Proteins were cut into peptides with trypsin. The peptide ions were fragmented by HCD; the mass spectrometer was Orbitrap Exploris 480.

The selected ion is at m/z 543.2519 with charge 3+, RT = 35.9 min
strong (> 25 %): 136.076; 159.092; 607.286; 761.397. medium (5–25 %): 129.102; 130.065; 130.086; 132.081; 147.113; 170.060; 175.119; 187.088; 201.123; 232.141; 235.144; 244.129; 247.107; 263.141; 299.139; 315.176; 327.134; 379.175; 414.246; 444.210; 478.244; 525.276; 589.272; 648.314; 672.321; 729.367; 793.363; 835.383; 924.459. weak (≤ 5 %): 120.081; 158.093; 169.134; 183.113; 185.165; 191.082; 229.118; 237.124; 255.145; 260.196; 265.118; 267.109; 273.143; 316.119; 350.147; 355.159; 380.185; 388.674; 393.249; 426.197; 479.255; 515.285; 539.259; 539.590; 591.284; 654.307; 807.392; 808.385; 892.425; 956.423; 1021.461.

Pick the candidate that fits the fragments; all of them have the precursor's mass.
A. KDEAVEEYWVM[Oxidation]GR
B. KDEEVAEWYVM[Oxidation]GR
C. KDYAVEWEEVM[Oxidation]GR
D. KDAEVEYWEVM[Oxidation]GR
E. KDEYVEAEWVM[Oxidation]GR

Candidate D. Matched b and y ions stand at 9 for A, 8 for B, 8 for C, 12 for D and 8 for E.

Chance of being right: 99%
Matched peaks: 136.08 is imm. Y, 158.09 is y1-NH3, 159.09 is imm. W, 175.12 is y1, 201.12 is int(EV-CO), 229.12 is int(EV), 232.14 is y2, 244.13 is b2, 263.14 is b5-H2O++, 315.18 is y3-CH4SO, 350.15 is int(YW), 379.18 is y3, 388.67 is y6-NH3++, 414.25 is y4-CH4SO, 426.20 is b4-H2O, 444.21 is b4, 478.24 is y4, 589.27 is y5-H2O, 607.29 is y5, 654.31 is b6-H2O, 672.32 is b6, 729.37 is y6-CH4SO, 793.36 is y6, 807.39 is a7, 835.38 is b7, 892.43 is y7-CH4SO, 956.42 is y7, 1021.46 is b8